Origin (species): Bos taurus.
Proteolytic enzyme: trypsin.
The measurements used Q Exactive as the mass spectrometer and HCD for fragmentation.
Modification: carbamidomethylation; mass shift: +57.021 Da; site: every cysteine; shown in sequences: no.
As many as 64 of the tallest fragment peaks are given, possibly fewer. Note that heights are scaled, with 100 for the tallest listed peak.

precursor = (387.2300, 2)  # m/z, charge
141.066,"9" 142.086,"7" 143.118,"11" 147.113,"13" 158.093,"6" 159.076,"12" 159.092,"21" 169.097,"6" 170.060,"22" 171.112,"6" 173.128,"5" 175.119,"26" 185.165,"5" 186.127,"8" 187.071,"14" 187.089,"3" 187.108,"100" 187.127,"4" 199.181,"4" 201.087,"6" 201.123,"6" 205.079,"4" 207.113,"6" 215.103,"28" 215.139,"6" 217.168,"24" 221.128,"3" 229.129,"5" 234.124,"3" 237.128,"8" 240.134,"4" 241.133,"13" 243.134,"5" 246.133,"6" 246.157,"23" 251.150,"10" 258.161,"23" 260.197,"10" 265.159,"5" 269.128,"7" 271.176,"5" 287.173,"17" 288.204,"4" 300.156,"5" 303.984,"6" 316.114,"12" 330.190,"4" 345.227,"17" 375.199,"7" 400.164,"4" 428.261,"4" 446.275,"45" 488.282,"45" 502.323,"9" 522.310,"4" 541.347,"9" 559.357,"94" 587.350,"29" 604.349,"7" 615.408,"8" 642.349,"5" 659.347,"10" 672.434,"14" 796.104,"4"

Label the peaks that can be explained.
ion	m/z
a2	187.108
y5	559.357
y4	446.275
b2	215.103
y1	175.119
y3	345.227
y5-H2O	541.347
y1-NH3	158.093
y2-NH3	271.176
y2	288.204
y4-H2O	428.261

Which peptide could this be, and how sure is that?
DVLTGLR
Chance of being right: 0.95

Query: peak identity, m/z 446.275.
For m/z 446.275, the assignment is y4: the last 4 residues (TGLR), charge 1+.

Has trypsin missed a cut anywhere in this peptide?
No missed cleavages.

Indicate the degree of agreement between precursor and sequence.
+1.5 ppm, based on a calculated m/z of 387.2294.

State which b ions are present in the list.
b2.